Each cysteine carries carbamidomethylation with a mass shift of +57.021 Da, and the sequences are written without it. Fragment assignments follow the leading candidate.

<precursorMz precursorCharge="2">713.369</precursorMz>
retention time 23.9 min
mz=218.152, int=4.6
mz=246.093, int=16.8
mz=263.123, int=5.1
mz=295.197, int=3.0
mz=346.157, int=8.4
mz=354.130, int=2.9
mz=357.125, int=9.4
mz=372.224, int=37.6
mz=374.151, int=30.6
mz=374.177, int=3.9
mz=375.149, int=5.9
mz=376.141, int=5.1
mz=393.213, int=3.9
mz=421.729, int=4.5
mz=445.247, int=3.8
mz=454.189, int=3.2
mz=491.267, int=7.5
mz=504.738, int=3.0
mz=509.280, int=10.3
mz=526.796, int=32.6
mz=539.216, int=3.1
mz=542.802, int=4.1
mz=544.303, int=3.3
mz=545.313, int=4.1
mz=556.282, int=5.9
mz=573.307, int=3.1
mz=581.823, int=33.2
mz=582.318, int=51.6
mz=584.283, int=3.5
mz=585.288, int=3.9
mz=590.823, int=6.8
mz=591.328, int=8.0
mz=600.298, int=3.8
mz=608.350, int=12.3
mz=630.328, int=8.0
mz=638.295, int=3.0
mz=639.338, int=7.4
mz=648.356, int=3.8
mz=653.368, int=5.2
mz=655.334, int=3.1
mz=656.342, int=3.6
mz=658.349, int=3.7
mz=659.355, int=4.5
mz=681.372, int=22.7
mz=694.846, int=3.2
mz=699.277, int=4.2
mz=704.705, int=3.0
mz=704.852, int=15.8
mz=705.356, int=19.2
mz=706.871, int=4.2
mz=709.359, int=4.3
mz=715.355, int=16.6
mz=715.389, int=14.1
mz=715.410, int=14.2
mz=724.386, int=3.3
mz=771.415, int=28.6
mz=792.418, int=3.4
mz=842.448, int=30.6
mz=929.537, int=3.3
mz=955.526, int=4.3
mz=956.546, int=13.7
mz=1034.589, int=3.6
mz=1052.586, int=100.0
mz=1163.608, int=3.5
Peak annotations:
218.152: y2
246.093: b2
346.157: a3
357.125: b3-NH3
372.224: y4
374.151: b3
421.729: y8(2+)
445.247: int(PLAY)
509.280: y5
526.796: y10(2+)
582.318: y11-NH3(2+)
584.283: b5
590.823: y11(2+)
591.328: y6-NH3
608.350: y6
638.295: b6-NH3
639.338: y12-NH3(2+)
655.334: b6
681.372: int(PLAYVH)
704.852: p-NH3(2+)
705.356: p-NH3(2+) M+1
771.415: y7
842.448: y8
955.526: y9
1052.586: y10
1163.608: y11-NH3
Call: MNQPLAYVHPGAK
Estimated probability: 99%
Elemental formula: C64H100N18O17S
Calculated monoisotopic mass: 1424.7235 Da
Intensity explained: 68%
Backbone bonds with an ion: 9 of 12
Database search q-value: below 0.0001

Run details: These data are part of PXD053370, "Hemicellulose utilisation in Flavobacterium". The sample was taken from Flavobacterium sp. F52. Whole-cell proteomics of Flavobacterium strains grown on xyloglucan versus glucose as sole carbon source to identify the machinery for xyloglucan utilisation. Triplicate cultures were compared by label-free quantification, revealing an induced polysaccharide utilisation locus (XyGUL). The sample: material: whole cells; medium: minimal A medium with glucose. Digest: trypsin. Run on Orbitrap Fusion.